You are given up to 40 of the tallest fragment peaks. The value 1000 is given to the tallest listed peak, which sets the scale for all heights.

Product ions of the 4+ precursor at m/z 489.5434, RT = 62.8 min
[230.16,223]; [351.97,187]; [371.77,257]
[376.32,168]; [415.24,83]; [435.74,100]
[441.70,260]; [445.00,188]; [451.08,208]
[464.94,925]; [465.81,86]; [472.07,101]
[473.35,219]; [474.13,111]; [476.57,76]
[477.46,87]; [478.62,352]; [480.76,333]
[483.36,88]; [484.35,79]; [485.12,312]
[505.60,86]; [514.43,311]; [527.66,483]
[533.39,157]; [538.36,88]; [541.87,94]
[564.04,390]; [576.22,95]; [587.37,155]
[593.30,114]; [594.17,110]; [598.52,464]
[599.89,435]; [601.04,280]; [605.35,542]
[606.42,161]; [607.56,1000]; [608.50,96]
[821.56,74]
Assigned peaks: y1 +K[TMT6plex] 376.32, y3 +DN 605.35, y4^2 +H 371.77, y5^2 +S 415.24, y7^2 +PT 514.43, b4^2 464.94, b6^2 +PT 564.04, b7^2 +S 607.56, b8^3 +H 451.08, b10^3 +DN 527.66, y2-NH3 473.35, y3-H2O 587.37, b7-H2O^2 598.52, p-H2O^4 485.12, y3+i 606.42
Best match: [TMT6plex]-IVK[TMT6plex]EPTSHDNK[TMT6plex], 0.99
Chemical formula: C78[13C]12H150N19[15N]3O25 | Theoretical neutral mass: 1954.1456 Da | Matched intensity: 59% | Cleavages seen: 5 of 10 | Source protein: E3 SUMO-protein ligase RanBP2 (RANBP2, P49792) | Position in protein: 1322-1332

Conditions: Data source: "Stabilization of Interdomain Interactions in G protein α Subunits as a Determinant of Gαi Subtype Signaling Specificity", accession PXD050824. Sample: Homo sapiens. Digestion: trypsin. For these measurements the instrument was Orbitrap Fusion and fragmentation was done by CID. MS2 resolution: low (0.5 m/z tolerance).